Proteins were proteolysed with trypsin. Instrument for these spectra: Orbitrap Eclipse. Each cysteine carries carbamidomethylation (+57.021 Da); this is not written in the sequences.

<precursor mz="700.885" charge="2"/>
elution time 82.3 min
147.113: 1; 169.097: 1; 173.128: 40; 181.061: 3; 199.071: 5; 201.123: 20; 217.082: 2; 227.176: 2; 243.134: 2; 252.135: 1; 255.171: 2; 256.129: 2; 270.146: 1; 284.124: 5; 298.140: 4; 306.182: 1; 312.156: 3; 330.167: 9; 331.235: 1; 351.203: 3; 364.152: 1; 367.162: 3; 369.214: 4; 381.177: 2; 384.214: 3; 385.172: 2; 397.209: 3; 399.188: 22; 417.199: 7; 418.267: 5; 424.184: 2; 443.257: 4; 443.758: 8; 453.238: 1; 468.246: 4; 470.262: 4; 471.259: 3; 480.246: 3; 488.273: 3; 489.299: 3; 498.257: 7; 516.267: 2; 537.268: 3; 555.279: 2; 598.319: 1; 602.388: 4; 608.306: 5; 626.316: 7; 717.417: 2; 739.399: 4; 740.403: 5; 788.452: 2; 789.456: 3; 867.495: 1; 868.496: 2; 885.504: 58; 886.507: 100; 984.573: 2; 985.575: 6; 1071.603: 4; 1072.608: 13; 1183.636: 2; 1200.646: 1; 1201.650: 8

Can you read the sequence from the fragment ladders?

The 2+ precursor at m/z 700.885 corresponds to a neutral mass of 1399.755 Da.

Starting from water plus a proton (19.018), the y series reads from the C-terminus:
y1 147.113: +128.095 = K
y3 331.235: +184.122 = perhaps A + L/I (order unknown)
y4 418.267: +87.032 = S
y5 489.299: +71.032 = A
y6 602.388: +113.089 = L/I
y7 717.417: +115.029 = D
y8 788.452: +71.035 = A
y9 885.504: +97.052 = P
y10 984.573: +99.069 = V
y11 1071.603: +87.030 = S
y12 1200.646: +129.043 = E
The whole peptide (MH+) lies 200.12 above the last y ion, matching perhaps L/I + S, or T + V (order unknown)

From the N-terminus, the b series, with one proton (1.007) as its origin:
b2 201.123: +200.116 = perhaps L/I + S, or T + V (order unknown)
b3 330.167: +129.044 = E
b4 417.199: +87.032 = S
b5 516.267: +99.068 = V

That gives (200.116 Da)ESVPADLAS(184.122 Da)K; these steps do not settle the rest. L is written for L/I.

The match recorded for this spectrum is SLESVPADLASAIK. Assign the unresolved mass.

The gap of 200.116 is SL, calculated 200.116.
The gap of 184.122 is AI, calculated 184.121.
Peptide mass: 1399.756 Da (calculated).

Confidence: confident
Fragment ions: 885.504: y9, 173.128: a2, 399.188: b4-H2O, 201.123: b2, 330.167: b3, 498.257: b5-H2O, 417.199: b4, 418.267: y4, 284.124: internal-PAD, 199.071: internal-ES-H2O, 443.257: y9++, 468.246: internal-PADLA, 602.388: y6, 1071.603: y11, 489.299: y5, 312.156: b3-H2O, 488.273: a5, 397.209: internal-PADL, 555.279: internal-PADLAS, 717.417: y7, 217.082: internal-ES, 243.134: internal-LE, 984.573: y10, 788.452: y8, 516.267: b5, 1200.646: y12, 147.113: y1, 867.495: y9-H2O, 331.235: y3, 169.097: internal-PA